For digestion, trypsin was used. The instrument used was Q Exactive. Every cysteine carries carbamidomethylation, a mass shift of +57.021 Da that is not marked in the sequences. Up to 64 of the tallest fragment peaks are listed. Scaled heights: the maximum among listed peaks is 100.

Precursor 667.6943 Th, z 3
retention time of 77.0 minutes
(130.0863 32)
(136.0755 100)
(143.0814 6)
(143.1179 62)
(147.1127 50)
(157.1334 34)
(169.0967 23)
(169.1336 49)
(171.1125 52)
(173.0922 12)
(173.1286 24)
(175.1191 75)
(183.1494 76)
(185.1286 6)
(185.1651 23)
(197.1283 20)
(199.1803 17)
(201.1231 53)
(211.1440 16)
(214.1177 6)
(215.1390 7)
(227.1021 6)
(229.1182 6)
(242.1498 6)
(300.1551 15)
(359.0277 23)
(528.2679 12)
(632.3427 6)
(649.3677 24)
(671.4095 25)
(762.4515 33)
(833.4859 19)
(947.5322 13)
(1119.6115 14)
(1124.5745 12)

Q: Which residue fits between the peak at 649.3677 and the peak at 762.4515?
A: The residue matching the gap of 113.0838 is leucine or isoleucine (L/I), residue mass 113.0841.

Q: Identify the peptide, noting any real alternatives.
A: VAEDIASPVTANAIQQFVK [confident, 99%]

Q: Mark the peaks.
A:
y1: 147.1127
y3^2: 197.1283
y5: 649.3677
y6: 762.4515
y7: 833.4859
y8: 947.5322
y10: 1119.6115
b2: 171.1125
b3: 300.1551
b5: 528.2679
y1-17: 130.0863
y5-17: 632.3427
a2: 143.1179